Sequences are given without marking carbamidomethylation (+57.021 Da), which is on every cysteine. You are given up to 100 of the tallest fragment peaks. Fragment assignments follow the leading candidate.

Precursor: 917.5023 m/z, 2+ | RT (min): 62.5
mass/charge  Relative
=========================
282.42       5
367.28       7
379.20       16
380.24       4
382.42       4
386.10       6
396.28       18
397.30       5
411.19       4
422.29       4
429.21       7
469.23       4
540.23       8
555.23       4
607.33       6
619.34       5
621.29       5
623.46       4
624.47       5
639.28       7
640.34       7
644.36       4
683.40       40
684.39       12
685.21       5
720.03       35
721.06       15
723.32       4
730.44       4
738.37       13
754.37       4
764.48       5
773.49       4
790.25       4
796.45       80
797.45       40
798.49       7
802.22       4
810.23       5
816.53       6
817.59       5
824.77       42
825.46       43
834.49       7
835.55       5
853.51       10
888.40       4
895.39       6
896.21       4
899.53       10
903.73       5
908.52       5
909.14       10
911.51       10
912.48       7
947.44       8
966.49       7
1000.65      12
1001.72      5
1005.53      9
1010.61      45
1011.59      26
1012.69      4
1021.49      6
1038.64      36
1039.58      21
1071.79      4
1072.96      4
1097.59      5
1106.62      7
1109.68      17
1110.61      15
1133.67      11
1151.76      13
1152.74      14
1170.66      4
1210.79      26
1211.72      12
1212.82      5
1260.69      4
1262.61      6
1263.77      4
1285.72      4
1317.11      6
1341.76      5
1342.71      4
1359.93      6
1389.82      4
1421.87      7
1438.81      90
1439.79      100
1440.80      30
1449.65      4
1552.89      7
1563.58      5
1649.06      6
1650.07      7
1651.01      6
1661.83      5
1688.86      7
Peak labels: 683.40: y5+ | 796.45: y6+ +L | 911.51: y7+ +D | 1010.61: y8+ +V | 1109.68: y9+ +V | 1210.79: y10+ +T | 1341.76: y11+ +M | 1438.81: y12+ +P | 720.03: y12++ | 1649.06: y14+ +PL | 396.28: b4+ | 624.47: b6+ +PM | 1038.64: b10+ | 1151.76: b11+ +L | 422.29: y3-NH3+ | 1421.87: y12-NH3+ | 379.20: b4-NH3+ | 607.33: b6-NH3+ | 1133.67: b11-H2O+ | 824.77: y14++ or b8+ | 908.52: precursor-H2O++ | 380.24: b4-NH3+ iso1 | 397.30: b4+ iso1 | 684.39: y5+ iso1 | 797.45: y6+ iso1 | 912.48: y7+ iso1 | 1011.59: y8+ iso1 | 1039.58: b10+ iso1 | 1110.61: y9+ iso1 | 1211.72: y10+ iso1 | 1342.71: y11+ iso1 | 1439.79: y12+ iso1 | 1650.07: y14+ iso1
First choice: GKPLPMTVVDLPFYTR
Chance of being right: 99%
Modifications: none | Theoretical neutral mass: 1832.9859 Da | Precursor mass error: +2.3 ppm | Matched intensity: 63% | Bonds covered: 9 of 15 | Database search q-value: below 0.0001 | Protein: Aminomethyltransferase (gcvT, U1FAV6) | Position in protein: 358-373 | Precursor neutral mass: 1832.990 Da

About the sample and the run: The specimen is from Cutibacterium granulosum DSM 20700. Digest: trypsin. The peptide ions were fragmented by CID; the mass spectrometer was Orbitrap Fusion Lumos. Fragment m/z values are accurate only to about 0.5.